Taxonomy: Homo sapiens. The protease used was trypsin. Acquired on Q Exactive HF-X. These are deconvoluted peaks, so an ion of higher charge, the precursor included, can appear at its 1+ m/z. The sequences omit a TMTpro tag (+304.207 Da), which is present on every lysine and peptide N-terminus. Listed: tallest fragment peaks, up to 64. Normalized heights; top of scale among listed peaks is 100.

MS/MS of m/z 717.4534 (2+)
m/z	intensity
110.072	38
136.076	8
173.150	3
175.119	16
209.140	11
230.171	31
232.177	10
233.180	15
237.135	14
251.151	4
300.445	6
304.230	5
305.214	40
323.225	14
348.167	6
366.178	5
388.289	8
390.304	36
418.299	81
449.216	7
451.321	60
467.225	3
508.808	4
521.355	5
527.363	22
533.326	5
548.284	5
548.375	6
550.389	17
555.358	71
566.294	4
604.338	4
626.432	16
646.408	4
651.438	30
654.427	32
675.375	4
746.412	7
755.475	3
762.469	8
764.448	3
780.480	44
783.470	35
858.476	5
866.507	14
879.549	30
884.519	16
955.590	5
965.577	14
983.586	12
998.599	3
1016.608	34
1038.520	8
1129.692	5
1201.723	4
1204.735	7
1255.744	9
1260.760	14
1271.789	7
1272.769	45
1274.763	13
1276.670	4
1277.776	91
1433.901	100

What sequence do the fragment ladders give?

Converting the precursor at m/z 717.4534 (2+) to neutral mass gives 1432.892 Da.

y ladder, starting at 19.018 for water plus a proton, read from the C-terminus:
y1 451.321: +432.303 = K(+304.21)
y2 550.389: +99.068 = V
y3 651.438: +101.049 = T
y4 780.480: +129.042 = E
y5 879.549: +99.069 = V
y6 1016.608: +137.059 = H
MH+ exceeds the last y ion by 417.29, corresponding to L/I with the terminal +304.21

Stepping through the b ions from the N-terminus, beginning from a proton (1.007):
b1 418.299: +417.292 = L/I with the terminal +304.21
b2 555.358: +137.059 = H
b3 654.427: +99.069 = V
b4 783.470: +129.043 = E
b5 884.519: +101.049 = T
b6 983.586: +99.067 = V
Spacing between the final b ion and MH+ minus water: 432.30 = K(+304.21)

The peptide LHVETVK is the match, with a theoretical mass of 1432.890 Da. Caveat: nothing in these steps tells L from I.

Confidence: confident, 99%
Fragment annotation:
451.321,y1
550.389,y2
651.438,y3
780.480,y4
879.549,y5
1016.608,y6
508.808,y6(2+)
418.299,b1
555.358,b2
654.427,b3
783.470,b4
884.519,b5
983.586,b6
762.469,y4-18
998.599,y6-18
866.507,b5-18
965.577,b6-18
390.304,a1
527.363,a2
626.432,a3
755.475,a4
955.590,a6
1433.901,precursor
209.140,int(HV-28)
237.135,int(HV)
348.167,int(HVE-18)
366.178,int(HVE)
467.225,int(HVET)
110.072,Imm-H
305.214,intact tag